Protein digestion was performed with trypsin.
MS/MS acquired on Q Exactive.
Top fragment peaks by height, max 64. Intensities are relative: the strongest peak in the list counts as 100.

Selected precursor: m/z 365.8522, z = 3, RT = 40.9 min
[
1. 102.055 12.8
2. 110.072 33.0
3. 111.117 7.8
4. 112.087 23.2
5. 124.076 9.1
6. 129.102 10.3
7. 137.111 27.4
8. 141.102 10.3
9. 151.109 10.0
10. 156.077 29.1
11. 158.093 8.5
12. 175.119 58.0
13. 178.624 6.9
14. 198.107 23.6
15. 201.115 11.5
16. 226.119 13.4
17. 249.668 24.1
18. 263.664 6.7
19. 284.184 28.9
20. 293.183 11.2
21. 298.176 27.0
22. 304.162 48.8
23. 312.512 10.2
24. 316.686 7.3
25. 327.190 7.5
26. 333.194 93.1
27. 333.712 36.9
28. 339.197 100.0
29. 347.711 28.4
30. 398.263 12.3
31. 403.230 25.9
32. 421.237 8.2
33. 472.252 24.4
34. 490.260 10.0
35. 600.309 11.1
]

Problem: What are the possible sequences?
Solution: [+144.1021]-RPQS[+79.9663]VER
Chance of being right: 99%

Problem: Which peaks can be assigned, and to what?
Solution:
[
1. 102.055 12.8 imm(E)
2. 110.072 33.0 none
3. 111.117 7.8 none
4. 112.087 23.2 imm(R-NH3)
5. 124.076 9.1 none
6. 129.102 10.3 none
7. 137.111 27.4 none
8. 141.102 10.3 none
9. 151.109 10.0 b1^2+
10. 156.077 29.1 none
11. 158.093 8.5 y1-NH3
12. 175.119 58.0 y1
13. 178.624 6.9 none
14. 198.107 23.6 none
15. 201.115 11.5 none
16. 226.119 13.4 internal-PQ
17. 249.668 24.1 none
18. 263.664 6.7 b3^2+
19. 284.184 28.9 none
20. 293.183 11.2 none
21. 298.176 27.0 b4-H3PO4^2+
22. 304.162 48.8 y2
23. 312.512 10.2 none
24. 316.686 7.3 none
25. 327.190 7.5 none
26. 333.194 93.1 precursor-H3PO4^3+
27. 333.712 36.9 none
28. 339.197 100.0 none
29. 347.711 28.4 b5-H3PO4^2+
30. 398.263 12.3 b2
31. 403.230 25.9 y3
32. 421.237 8.2 none
33. 472.252 24.4 y4-H3PO4
34. 490.260 10.0 none
35. 600.309 11.1 y5-H3PO4
]

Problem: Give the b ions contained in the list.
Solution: b1, b2 and b3.

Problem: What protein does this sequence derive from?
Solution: Etoposide-induced protein 2.4 (Ei24, Q61070), residues 53 to 59.

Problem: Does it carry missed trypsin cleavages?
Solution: No missed sites.